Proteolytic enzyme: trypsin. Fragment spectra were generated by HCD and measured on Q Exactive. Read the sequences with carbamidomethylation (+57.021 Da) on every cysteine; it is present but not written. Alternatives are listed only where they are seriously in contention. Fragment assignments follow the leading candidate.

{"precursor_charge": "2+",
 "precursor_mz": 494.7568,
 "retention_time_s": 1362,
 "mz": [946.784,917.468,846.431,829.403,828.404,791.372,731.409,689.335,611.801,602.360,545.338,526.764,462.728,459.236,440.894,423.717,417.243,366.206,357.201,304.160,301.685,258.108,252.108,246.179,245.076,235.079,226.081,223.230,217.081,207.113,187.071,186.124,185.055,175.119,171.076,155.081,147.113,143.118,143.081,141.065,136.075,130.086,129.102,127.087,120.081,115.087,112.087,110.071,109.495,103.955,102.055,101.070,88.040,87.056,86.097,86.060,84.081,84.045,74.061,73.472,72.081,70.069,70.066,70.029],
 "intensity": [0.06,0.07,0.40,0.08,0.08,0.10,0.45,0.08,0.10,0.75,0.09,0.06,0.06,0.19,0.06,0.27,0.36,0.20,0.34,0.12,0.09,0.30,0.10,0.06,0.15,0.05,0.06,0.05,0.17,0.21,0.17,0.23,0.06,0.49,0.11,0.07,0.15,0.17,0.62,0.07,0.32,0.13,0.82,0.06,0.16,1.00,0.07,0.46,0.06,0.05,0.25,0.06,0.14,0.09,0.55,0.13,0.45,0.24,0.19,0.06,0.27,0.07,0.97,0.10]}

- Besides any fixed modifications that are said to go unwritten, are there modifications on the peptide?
  No modifications to list.

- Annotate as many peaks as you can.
  84.045: imm(E-18), 84.081: imm(K-17), 86.097: imm(L/I), 88.040: imm(D), 102.055: imm(E), 112.087: imm(R-17), 115.087: a2, 143.081: b2, 175.119: y1, 186.124: internal GK, 187.071: internal AD, 217.081: internal DE-28, 245.076: internal DE, 258.108: b3, 301.685: y5^2, 304.160: y2, 357.201: y6-18^2, 366.206: y6^2, 417.243: y3, 423.717: y7^2, 459.236: y8^2, 545.338: y4, 602.360: y5, 731.409: y6, 829.403: y7-17, 846.431: y7, 917.468: y8

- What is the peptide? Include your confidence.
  {"AADEGKLER": 0.99}

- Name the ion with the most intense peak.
  It is a2 at m/z 115.087: the first 2 residues (AA), charge 1+, minus CO.

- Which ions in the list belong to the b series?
  b2 and b3.